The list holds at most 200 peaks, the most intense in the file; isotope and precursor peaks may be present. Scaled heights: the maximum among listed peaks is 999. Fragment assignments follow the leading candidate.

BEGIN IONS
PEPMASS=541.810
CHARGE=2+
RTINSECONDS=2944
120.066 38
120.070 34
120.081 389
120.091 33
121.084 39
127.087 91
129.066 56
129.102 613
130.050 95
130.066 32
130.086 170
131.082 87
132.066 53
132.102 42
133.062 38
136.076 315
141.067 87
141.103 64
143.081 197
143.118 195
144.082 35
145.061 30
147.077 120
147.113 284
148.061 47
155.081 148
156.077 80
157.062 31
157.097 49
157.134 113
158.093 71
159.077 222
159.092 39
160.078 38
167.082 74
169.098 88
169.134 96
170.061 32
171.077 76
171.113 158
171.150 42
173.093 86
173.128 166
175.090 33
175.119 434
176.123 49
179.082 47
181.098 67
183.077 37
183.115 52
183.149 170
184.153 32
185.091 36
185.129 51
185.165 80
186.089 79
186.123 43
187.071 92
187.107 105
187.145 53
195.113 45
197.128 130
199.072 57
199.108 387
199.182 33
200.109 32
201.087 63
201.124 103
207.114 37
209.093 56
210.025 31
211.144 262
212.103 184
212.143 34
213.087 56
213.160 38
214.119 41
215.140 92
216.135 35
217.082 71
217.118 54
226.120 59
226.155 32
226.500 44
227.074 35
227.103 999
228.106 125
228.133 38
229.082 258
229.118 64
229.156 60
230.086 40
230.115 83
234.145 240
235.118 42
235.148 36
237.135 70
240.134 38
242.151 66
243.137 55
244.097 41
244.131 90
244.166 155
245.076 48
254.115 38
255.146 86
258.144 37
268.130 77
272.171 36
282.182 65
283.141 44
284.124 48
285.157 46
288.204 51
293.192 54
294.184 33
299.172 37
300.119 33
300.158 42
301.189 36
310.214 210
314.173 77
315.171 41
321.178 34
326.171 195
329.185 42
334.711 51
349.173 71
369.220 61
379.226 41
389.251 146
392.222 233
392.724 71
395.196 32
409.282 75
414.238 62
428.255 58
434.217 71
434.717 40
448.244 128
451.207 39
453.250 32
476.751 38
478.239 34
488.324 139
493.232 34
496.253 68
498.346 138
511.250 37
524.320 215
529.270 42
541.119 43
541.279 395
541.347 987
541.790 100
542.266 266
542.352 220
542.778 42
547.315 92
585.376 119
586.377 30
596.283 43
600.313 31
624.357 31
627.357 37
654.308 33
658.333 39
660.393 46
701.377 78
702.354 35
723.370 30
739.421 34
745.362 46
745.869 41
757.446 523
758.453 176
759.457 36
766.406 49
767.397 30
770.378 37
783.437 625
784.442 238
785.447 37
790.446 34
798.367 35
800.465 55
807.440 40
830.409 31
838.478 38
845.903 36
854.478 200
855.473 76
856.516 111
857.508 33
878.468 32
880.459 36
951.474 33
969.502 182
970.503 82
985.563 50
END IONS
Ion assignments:
y1: 147.113
y2: 234.145
y3: 349.173
y4: 448.244
y5: 547.315
y6: 660.393
y7: 757.446
y7²⁺: 379.226
y8: 856.516
y9: 985.563
b2: 227.103
b3: 326.171
y1-H2O: 129.102
y1-NH3: 130.086
y2-H2O: 216.135
y2-NH3: 217.118
b2-H2O: 209.093
a2: 199.108
internal-VPL: 310.214
internal-VVD: 314.173
internal-VPLV: 409.282
b2 M+1: 228.106
y2 M+1: 235.148
y7 M+1: 758.453
y7 M+2: 759.457
Peptide: PEVPLVVDSK
Estimated confidence: very high
Calculated mass: 1081.6019 Da; Intensity explained: 24%; Backbone bonds with an ion: 9 of 9; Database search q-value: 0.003; Specificity: one end was not made by the enzyme; Residues the ladder does not order: none

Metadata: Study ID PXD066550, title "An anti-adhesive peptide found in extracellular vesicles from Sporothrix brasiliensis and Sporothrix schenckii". The sample derives from Sporothrix sp. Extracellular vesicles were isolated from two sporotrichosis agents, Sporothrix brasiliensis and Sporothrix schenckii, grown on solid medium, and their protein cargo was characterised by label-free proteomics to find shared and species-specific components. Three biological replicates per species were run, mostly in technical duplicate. Enzyme used for proteolysis: trypsin. Data were collected with HCD fragmentation on Orbitrap Exploris 480.